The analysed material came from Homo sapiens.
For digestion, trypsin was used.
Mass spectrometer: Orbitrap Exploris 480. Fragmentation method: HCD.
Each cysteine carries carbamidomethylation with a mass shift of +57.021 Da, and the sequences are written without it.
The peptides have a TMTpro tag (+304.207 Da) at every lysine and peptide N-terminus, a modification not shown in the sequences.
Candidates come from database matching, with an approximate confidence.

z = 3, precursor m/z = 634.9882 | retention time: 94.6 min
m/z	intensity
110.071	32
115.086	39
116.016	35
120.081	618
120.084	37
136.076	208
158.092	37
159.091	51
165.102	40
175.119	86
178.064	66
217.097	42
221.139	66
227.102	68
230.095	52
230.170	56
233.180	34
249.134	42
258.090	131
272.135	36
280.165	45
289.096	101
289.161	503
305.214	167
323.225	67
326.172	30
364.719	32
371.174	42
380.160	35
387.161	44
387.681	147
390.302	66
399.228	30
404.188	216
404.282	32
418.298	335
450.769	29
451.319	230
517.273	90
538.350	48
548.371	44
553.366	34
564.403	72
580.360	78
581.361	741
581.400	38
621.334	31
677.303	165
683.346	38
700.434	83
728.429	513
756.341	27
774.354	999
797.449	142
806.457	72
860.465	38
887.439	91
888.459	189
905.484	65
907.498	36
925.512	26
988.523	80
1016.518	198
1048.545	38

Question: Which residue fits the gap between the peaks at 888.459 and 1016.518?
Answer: That is a gap of 128.059, so it matches glutamine (Q) (residue mass 128.059).

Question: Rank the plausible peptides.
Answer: {"IYFCQIPCLN[Deamidated]GGR": "99%"}

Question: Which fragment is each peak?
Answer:
120.081: Imm-F
136.076: Imm-Y
158.092: y1-NH3
175.119: y1
230.095: int PC-CO
258.090: int PC
272.135: y3-NH3
289.096: int CQ
289.161: y3
305.214: cleaved tag
371.174: int IPC
387.161: y4-NH3
387.681: y7^2
390.302: a1
404.188: y4
418.298: b1
517.273: y5
553.366: a2
581.361: b2
677.303: y6
700.434: a3
728.429: b3
774.354: y7
860.465: a4
887.439: y8
888.459: b4
988.523: a5
1016.518: b5

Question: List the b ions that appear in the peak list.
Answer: b1, b2, b3, b4 and b5.

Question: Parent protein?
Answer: Latent-transforming growth factor beta-binding protein 2 (LTBP2, Q14767), residues 397 to 409.

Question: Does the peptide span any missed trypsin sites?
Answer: No missed sites.